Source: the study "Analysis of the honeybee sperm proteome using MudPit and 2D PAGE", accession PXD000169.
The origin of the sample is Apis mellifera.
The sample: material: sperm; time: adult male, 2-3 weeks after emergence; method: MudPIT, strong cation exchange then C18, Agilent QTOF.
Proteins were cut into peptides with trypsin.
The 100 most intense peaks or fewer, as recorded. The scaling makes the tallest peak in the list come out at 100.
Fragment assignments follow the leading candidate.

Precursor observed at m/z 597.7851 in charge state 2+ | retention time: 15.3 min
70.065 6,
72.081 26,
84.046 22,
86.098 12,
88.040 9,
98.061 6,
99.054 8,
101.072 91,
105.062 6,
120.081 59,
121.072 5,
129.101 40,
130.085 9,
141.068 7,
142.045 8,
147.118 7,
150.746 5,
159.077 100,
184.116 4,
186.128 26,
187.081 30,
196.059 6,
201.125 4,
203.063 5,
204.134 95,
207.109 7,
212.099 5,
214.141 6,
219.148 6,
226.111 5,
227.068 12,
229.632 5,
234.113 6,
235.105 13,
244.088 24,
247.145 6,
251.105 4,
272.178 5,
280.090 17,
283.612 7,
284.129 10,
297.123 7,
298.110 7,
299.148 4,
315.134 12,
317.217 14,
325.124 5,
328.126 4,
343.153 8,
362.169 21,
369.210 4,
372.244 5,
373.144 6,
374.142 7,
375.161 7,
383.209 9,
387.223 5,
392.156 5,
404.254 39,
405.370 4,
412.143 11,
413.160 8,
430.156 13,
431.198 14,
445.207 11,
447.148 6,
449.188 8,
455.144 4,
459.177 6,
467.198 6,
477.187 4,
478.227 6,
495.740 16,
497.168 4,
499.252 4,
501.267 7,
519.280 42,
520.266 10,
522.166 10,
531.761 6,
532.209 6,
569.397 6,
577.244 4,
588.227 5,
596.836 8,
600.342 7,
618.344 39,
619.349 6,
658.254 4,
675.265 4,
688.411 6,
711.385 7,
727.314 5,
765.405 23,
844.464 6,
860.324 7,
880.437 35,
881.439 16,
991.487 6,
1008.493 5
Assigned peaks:
| m/z | ion |
|---|---|
| 147.118 | y1 |
| 204.134 | y2 |
| 317.217 | y3 |
| 404.254 | y4 |
| 519.280 | y5 |
| 618.344 | y6 |
| 765.405 | y7 |
| 383.209 | y7(2+) |
| 880.437 | y8 |
| 1008.493 | y9 |
| 315.134 | b3 |
| 430.156 | b4 |
| 129.101 | y1-H2O |
| 130.085 | y1-NH3 |
| 387.223 | y4-NH3 |
| 501.267 | y5-H2O |
| 600.342 | y6-H2O |
| 991.487 | y9-NH3 |
| 495.740 | y9-H2O(2+) |
| 531.761 | y10-NH3(2+) |
| 297.123 | b3-H2O |
| 298.110 | b3-NH3 |
| 412.143 | b4-H2O |
| 860.324 | b8-H2O |
| 88.040 | a1 |
| 159.077 | a2 |
| 201.125 | internal SI |
| 203.063 | internal DS |
| 219.148 | internal FV-CO |
| 244.088 | internal QD |
| 247.145 | internal FV |
| 362.169 | internal DFV |
| 72.081 | immonium V |
| 84.046 | immonium Q-NH3 |
| 86.098 | immonium L/I |
| 101.072 | immonium Q |
| 120.081 | immonium F |
| 619.349 | y6 iso1 |
| 881.439 | y8 iso1 |
Suggested sequence: DAQDFVDSIGK
Estimated probability: 99%
Modifications: none
Share of listed intensity explained: 66%
Bonds covered: 9 of 10
Protein: Uncharacterized protein LOC107964493 (LOC107964493, A0A7M7IG91)
Taxon: Apis mellifera